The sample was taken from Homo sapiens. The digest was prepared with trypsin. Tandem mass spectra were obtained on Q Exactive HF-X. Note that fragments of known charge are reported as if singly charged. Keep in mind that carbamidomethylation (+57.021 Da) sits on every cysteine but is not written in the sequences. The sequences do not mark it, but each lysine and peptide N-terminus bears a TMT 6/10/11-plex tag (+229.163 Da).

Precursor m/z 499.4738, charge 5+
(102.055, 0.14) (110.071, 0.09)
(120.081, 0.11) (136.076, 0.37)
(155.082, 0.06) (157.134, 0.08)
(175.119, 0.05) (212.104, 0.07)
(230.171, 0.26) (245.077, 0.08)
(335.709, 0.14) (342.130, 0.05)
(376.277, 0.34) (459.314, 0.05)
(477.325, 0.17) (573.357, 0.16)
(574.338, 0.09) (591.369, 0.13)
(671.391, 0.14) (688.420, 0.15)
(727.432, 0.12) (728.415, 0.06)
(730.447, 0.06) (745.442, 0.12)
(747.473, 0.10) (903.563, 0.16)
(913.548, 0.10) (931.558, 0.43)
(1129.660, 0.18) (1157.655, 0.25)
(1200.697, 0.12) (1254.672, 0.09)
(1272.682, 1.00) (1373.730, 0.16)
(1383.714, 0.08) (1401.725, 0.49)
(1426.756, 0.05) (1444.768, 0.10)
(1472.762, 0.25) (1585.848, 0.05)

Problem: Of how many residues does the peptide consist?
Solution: Length: 18 residues.

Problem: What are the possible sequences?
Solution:
  TFLRPSPEDEAIYGPNTK - confident, 99%

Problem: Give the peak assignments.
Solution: 376.277 is y1 | 477.325 is y2 | 688.420 is y4 | 745.442 is y5 | 591.369 is b3 | 747.473 is b4 | 931.558 is b6 | 1157.655 is b8 | 1272.682 is b9 | 1401.725 is b10 | 1472.762 is b11 | 1585.848 is b12 | 459.314 is y2-H2O | 574.338 is y3-NH3 | 671.391 is y4-NH3 | 335.709 is y4-H2O++ | 727.432 is y5-H2O | 728.415 is y5-NH3 | 573.357 is b3-H2O | 730.447 is b4-NH3 | 913.548 is b6-H2O | 1254.672 is b9-H2O | 1383.714 is b10-H2O | 903.563 is a6 | 1129.660 is a8 | 1373.730 is a10 | 1444.768 is a11 | 155.082 is internal-GP | 212.104 is internal-PN | 245.077 is internal-ED | 342.130 is internal-PED | 102.055 is immonium E | 120.081 is immonium F | 136.076 is immonium Y | 230.171 is intact tag